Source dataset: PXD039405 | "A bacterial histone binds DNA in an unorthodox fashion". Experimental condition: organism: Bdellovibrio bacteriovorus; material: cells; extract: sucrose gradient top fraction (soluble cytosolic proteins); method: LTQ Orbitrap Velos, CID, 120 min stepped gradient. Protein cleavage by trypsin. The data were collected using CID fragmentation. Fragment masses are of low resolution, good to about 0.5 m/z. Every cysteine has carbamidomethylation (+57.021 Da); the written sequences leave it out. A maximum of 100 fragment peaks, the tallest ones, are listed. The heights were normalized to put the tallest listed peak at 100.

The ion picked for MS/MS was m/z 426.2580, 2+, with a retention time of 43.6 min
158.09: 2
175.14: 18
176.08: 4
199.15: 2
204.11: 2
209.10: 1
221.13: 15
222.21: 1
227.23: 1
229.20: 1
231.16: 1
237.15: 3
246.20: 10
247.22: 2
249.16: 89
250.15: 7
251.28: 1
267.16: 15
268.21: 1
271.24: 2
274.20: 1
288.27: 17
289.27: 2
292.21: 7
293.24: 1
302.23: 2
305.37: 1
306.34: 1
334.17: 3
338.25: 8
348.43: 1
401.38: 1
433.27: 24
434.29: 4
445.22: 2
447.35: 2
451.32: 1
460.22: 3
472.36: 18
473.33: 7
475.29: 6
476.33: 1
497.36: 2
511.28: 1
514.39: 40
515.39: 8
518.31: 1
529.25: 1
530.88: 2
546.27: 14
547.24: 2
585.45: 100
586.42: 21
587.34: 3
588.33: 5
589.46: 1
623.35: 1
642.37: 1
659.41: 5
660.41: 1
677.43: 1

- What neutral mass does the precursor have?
  The value is 850.501 Da, the product of (m/z − 1.00728) and 2.

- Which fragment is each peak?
  y1: 175.14
y2: 288.27
y4: 514.39
y5: 585.45
b2: 267.16
b3: 338.25
y1-NH3: 158.09
y2-NH3: 271.24
b2-H2O: 249.16
b4-H2O: 433.27
b5-H2O: 546.27
b6-H2O: 659.41
b4-H2O 13C: 434.29
y4 13C: 515.39
b5-H2O 13C: 547.24
y5 13C: 586.42
b6-H2O 13C: 660.41

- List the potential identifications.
  EHAILLR, 99%